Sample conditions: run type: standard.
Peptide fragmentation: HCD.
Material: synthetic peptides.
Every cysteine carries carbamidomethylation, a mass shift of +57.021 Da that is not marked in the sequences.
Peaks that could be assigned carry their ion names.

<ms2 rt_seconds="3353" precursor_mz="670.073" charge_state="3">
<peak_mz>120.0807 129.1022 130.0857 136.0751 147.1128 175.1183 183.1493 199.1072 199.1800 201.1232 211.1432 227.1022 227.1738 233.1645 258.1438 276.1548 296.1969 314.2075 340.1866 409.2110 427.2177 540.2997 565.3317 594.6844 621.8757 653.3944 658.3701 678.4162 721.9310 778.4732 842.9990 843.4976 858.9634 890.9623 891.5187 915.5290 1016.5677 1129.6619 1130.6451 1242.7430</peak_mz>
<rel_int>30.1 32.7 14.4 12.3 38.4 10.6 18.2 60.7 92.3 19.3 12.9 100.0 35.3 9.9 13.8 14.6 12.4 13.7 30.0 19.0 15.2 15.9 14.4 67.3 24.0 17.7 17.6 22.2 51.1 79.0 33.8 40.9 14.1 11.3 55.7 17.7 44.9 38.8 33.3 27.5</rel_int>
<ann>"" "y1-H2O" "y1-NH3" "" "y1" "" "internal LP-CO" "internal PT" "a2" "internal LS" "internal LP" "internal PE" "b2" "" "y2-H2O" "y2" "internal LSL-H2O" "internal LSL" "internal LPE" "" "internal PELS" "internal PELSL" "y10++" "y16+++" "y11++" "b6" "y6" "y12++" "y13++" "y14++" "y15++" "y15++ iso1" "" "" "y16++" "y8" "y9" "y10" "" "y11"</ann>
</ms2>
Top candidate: LLPELSLLITTRPTALEK - 0.99
Modified residues: none
Elemental formula: C92H162N22O27
Theoretical neutral mass: 2007.1980 Da
Share of listed intensity explained: 89%
Cleavages seen: 12 of 17
Order not shown by the fragments: T11-R12, P13-L16